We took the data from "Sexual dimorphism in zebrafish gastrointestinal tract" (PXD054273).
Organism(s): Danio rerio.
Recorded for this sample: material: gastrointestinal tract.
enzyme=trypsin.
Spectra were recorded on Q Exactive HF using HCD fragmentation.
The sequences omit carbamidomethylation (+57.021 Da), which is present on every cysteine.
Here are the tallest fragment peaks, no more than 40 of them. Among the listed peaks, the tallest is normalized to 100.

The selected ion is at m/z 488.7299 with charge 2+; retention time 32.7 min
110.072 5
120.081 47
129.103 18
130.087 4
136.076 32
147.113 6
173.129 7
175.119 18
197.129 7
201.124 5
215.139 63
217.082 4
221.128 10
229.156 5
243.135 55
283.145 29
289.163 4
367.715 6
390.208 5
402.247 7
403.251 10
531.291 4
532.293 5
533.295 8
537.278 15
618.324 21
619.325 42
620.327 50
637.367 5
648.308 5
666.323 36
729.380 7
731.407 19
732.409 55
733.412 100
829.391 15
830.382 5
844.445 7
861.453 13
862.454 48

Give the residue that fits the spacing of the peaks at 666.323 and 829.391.
A gap of 163.068 fits tyrosine (Y), residue mass 163.063.

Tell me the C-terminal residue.
Arginine [R].

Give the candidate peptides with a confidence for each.
FYEFSQR
Confidence: 0.99

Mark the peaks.
175.12	y1
390.21	y3
537.28	y4
666.32	y5
829.39	y6
648.31	y5-H2O
283.15	a2
120.08	immonium F
136.08	immonium Y
Looks chimeric with: IEISELNR [z=2] - b2 243.14, y2 289.16, y3 402.25, y4 531.29, y5 618.32, y6 731.41